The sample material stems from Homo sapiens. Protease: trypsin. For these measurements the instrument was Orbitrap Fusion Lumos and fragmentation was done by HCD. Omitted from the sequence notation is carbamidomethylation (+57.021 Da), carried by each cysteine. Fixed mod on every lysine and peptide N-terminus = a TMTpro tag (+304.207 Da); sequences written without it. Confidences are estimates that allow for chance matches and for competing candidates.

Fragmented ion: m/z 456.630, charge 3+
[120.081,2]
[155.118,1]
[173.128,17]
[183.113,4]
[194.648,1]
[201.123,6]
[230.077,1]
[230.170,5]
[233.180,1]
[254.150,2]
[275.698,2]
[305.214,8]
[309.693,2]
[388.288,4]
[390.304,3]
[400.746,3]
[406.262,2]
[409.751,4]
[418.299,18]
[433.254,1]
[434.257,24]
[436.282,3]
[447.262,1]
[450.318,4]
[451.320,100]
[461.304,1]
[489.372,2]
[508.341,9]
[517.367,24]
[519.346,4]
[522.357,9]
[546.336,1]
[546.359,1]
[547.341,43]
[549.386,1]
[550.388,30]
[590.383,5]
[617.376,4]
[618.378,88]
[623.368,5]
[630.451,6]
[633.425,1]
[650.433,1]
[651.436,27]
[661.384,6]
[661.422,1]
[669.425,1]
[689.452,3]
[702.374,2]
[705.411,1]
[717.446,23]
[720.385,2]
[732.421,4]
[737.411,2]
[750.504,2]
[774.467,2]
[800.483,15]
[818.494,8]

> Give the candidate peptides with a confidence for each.
1. EIAVTVK (prob. 99%)

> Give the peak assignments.
int. VT-CO (173.128), int. VT-H2O (183.113), int. VT (201.123), y2²⁺ (275.698), intact tag (305.214), a1 (406.262), b1 (434.257), y1 (451.320), a2 (519.346), b2 (547.341), y2 (550.388), a3 (590.383), b3 (618.378), y3-H2O (633.425), y3 (651.436), a4 (689.452), b4 (717.446), y4 (750.504), b5-H2O (800.483), b5 (818.494)

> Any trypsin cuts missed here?
It has none.

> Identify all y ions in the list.
y1, y2, y3 and y4.

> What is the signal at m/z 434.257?
m/z 434.257 is assigned as b1, that is, the first residue (E), charge 1+.